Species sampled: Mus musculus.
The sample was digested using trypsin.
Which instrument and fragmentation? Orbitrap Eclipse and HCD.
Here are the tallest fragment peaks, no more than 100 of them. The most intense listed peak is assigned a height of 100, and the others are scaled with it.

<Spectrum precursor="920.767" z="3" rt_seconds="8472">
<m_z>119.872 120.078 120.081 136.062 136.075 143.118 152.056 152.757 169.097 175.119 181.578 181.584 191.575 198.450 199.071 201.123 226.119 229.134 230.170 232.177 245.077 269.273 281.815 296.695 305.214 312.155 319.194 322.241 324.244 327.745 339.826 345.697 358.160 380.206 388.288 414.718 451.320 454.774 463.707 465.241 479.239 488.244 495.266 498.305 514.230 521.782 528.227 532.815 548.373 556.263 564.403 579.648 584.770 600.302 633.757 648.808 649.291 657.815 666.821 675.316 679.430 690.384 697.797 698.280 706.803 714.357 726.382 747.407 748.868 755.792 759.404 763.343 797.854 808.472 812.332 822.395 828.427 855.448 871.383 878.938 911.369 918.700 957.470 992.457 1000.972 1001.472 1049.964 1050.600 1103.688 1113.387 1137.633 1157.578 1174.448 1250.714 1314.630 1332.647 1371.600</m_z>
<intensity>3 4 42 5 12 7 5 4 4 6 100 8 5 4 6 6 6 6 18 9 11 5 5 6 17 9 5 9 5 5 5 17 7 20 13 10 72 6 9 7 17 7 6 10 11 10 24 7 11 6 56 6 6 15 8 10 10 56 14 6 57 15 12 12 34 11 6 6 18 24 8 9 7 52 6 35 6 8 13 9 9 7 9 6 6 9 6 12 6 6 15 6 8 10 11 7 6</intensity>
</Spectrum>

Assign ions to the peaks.
m/z 305.214: cleaved tag
m/z 345.697: b3^2
m/z 358.160: internal-LED
m/z 380.206: b4-H3PO4^2
m/z 451.320: y1
m/z 463.707: b5-H3PO4^2
m/z 528.227: b6-H3PO4^2
m/z 564.403: y2
m/z 584.770: b7-H3PO4^2
m/z 633.757: b7^2
m/z 649.291: b8-H3PO4^2
m/z 679.430: y3
m/z 690.384: b3
m/z 698.280: b8^2
m/z 706.803: b9-H3PO4^2
m/z 755.792: b9^2
m/z 759.404: b4-H3PO4
m/z 763.343: b10-H3PO4^2
m/z 808.472: y4
m/z 812.332: b10^2
m/z 871.383: b12-H3PO4^2
m/z 911.369: b12-H2O^2
m/z 1049.964: b15-H3PO4^2
m/z 1050.600: y6
m/z 1137.633: y7
m/z 1250.714: y8

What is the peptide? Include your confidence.
(+304.21)-RNDS(+79.97)S(+79.97)ELEDLSELEDLK(+304.21)
Posterior probability: 0.99

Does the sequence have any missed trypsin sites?
The number of missed sites is 1: after R1.

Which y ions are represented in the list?
y1, y2, y3, y4, y6, y7 and y8.

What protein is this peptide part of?
SWI/SNF-related matrix-associated actin-dependent regulator of chromatin subfamily A containing DEAD/H box 1 (Smarcad1, Q04692), residues 141 to 157.

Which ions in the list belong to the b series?
b3, b7, b8, b9 and b10.